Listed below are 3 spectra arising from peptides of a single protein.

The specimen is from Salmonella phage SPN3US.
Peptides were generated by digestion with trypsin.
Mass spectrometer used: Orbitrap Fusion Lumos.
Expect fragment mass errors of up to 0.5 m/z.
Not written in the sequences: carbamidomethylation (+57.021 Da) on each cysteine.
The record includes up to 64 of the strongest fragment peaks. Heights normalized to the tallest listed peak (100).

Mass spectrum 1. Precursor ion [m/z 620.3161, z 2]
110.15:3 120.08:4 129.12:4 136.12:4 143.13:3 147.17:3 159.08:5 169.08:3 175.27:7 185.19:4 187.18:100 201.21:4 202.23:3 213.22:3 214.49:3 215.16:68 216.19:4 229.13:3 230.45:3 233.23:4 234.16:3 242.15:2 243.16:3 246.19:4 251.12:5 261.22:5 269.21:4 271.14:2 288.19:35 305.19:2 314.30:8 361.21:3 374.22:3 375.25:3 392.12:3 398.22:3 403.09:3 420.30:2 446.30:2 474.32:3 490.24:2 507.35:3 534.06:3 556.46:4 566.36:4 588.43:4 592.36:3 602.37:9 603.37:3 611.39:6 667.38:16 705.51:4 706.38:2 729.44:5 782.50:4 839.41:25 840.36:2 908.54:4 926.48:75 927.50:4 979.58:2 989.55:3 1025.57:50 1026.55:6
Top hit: TLVSGDTYDLR (99%)
Peak labels:
| m/z | ion |
|---|---|
| 187.18 | a2 |
| 926.48 | y8 |
| 215.16 | b2 |
| 1025.57 | y9 |
| 288.19 | y2 |
| 839.41 | y7 |
| 667.38 | y5 |
| 314.30 | b3 |
| 175.27 | y1 |
| 1026.55 | y9 isotope |
| 927.50 | y8 isotope |
| 566.36 | y4 |
| 908.54 | y8-H2O |
| 782.50 | y6 |
| 136.12 | imm Y |
| 840.36 | y7 isotope |
| 420.30 | y7++ |

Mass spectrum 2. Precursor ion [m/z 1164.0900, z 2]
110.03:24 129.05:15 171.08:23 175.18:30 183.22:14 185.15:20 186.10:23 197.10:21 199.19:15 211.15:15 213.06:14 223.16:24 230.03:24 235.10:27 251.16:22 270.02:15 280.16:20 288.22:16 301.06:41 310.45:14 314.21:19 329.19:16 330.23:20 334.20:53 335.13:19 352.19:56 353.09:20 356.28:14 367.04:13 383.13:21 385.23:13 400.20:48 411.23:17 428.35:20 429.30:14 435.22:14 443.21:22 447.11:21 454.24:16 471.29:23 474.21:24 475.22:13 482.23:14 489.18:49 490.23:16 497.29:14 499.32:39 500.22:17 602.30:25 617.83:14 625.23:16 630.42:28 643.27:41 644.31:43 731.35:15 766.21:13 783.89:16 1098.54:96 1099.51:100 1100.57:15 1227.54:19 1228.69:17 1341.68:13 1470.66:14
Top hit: VVDNAPDFEIEPGSNVGLWIR (99%)
Peak labels:
| m/z | ion |
|---|---|
| 1098.54 | y10 |
| 400.20 | a4 |
| 644.31 | y5 |
| 499.32 | b5 |
| 175.18 | y1 |
| 474.21 | y3 |
| 471.29 | a5 |
| 171.08 | a2 |
| 1227.54 | y11 |
| 314.21 | b3 |
| 411.23 | b4-NH3 |
| 1228.69 | y11 isotope |
| 500.22 | b5 isotope |
| 288.22 | y2 |
| 199.19 | b2 |
| 482.23 | b5-NH3 |
| 1470.66 | b14 |

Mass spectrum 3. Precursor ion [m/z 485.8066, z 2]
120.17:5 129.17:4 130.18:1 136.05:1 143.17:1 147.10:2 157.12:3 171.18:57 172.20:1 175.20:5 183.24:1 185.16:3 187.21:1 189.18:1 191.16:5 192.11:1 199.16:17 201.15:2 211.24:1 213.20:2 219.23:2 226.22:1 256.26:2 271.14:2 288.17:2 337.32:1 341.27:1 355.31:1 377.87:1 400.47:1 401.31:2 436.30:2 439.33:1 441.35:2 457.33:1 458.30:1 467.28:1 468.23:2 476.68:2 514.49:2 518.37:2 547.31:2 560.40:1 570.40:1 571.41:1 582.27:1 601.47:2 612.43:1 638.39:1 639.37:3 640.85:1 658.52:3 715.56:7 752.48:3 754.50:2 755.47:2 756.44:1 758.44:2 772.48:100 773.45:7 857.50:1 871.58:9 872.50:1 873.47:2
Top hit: VVGGGSLLLR (99%)
Peak labels:
| m/z | ion |
|---|---|
| 772.48 | y8 |
| 171.18 | a2 |
| 199.16 | b2 |
| 871.58 | y9 |
| 773.45 | y8 isotope |
| 715.56 | y7 |
| 175.20 | y1 |
| 658.52 | y6 |
| 157.12 | y1-H2O |
| 514.49 | y4 |
| 872.50 | y9 isotope |

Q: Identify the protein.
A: Putative virion structural protein 25 (SPN3US_0258, G5DF01).

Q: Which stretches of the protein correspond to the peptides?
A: VVDNAPDFEIEPGSNVGLWIR (468-488), VVGGGSLLLR (649-658), TLVSGDTYDLR (691-701).

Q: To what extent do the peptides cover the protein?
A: 42 of its 837 residues (5%).